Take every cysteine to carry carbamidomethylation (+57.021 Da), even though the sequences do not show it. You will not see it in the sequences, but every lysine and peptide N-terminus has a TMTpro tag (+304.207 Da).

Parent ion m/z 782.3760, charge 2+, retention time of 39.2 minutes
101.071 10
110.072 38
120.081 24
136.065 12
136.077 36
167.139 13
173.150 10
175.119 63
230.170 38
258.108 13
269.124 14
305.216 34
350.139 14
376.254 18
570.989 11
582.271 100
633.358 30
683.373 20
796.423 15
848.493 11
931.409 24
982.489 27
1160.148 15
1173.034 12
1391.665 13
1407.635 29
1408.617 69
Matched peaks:
* 175.119 = y1
* 582.271 = y4
* 931.409 = y7
* 376.254 = b1
* 633.358 = b3
* 796.423 = b4
* 982.489 = b6
* 258.108 = QE internal
* 350.139 = YAD internal
* 101.071 = imm(Q)
* 120.081 = imm(F)
* 136.077 = imm(Y)
* 305.216 = intact tag
Best hit: AQEYADFMER (98%)
Mods: only the fixed ones | Precursor error: +0.9 ppm | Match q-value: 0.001 | Protein: BMP/retinoic acid-inducible neural-specific protein 2 (Brinp2, Q6DFY8) | Protein positions: 68-77 | Species: Mus musculus | Measured neutral mass: 1562.737 Da | Order not shown by the fragments: Q2-E3, A5-D6, F7-E9

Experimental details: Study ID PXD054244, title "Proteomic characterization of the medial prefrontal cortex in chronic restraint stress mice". The sample analysed here came from Mus musculus. Sample conditions: material: medial prefrontal cortex. Digestion protease: trypsin. Note that the instrument was Orbitrap Fusion Lumos.